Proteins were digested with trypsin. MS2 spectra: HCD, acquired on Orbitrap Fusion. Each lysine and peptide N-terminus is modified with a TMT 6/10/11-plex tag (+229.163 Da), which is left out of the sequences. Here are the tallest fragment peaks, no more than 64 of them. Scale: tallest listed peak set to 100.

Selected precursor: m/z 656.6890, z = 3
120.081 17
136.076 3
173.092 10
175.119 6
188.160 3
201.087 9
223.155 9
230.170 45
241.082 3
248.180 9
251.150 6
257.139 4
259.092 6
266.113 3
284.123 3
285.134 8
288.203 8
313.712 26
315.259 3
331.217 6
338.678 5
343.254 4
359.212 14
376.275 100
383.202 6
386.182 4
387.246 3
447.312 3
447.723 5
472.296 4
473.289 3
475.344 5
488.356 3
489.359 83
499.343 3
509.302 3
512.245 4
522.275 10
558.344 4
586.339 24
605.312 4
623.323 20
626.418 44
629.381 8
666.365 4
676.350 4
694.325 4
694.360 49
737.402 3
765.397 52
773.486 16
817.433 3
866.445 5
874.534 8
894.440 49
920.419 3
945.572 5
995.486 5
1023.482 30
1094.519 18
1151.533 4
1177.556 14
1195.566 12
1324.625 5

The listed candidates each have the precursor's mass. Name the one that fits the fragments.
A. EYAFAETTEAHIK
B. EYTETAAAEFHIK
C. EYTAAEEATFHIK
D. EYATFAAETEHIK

Answer C: EYTAAEEATFHIK. Series b and y, matched ions: 6 for A, 11 for B, 18 for C and 7 for D.

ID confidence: 99%
Fragment ions: 376.28: y1 | 489.36: y2 | 765.40: b5 | 894.44: b6 | 694.36: b4 | 230.17: tag ion | 626.42: y3 | 1023.48: b7 | 313.71: y3++ | 623.32: b3 | 1094.52: b8 | 120.08: imm F | 773.49: y4 | 1177.56: b9-H2O | 359.21: b1 | 1195.57: b9 | 522.28: b2 | 173.09: TA internal | 201.09: AE internal | 223.16: HI-CO internal | 285.13: FH internal | 874.53: y5 | 251.15: HI internal | 259.09: EE internal | 331.22: a1 | 995.49: a7 | 945.57: y6 | 866.45: a6 | 1324.63: b10-H2O | 386.18: TFH internal | 605.31: b3-H2O | 257.14: FH-CO internal | 676.35: b4-H2O | 666.37: a4 | 136.08: imm Y | 387.25: y4++ | 737.40: a5 | 473.29: y6++ | 241.08: EE-H2O internal